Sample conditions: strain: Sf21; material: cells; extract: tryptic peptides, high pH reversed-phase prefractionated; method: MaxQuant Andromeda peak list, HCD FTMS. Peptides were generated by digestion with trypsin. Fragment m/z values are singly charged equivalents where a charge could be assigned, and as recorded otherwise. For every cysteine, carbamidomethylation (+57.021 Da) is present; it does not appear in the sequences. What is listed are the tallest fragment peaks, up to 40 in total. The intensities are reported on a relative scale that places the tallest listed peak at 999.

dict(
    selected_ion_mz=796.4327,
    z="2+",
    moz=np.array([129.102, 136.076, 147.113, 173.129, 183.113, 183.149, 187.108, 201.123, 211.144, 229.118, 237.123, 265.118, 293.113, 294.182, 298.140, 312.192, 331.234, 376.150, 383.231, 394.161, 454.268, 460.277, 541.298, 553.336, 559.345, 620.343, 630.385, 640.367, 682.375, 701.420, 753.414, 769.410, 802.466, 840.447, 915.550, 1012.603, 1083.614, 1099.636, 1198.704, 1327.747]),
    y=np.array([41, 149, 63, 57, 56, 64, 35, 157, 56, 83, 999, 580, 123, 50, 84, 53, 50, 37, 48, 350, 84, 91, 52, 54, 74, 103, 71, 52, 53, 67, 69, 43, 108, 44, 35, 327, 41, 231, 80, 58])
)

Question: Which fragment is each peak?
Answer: y1 147.113, y3 331.234, y4 460.277, y5 559.345, y6 630.385, y7 701.420, y8 802.466, y9 915.550, y10 1012.603, y11 1099.636, y12 1198.704, y13 1327.747, b2 265.118, b3 394.161, y1-H2O 129.102, b3-H2O 376.150, a2 237.123, int(PL-CO) 183.149, int(VS) 187.108, int(EV-CO) 201.123, int(PL) 211.144, int(EV) 229.118, int(YE) 293.113, int(PLT-H2O) 294.182, int(PLT) 312.192, int(PLTA) 383.231, int(PLTAA) 454.268, int(PLTAAV) 553.336, imm(Y) 136.076

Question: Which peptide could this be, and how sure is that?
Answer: TYEVSPLTAAVEALK
Confidence: 99%
Also possible: none

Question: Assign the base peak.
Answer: At m/z 237.123: a2, corresponding to the first 2 residues (TY), charge 1+, minus CO.

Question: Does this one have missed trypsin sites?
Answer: No missed sites.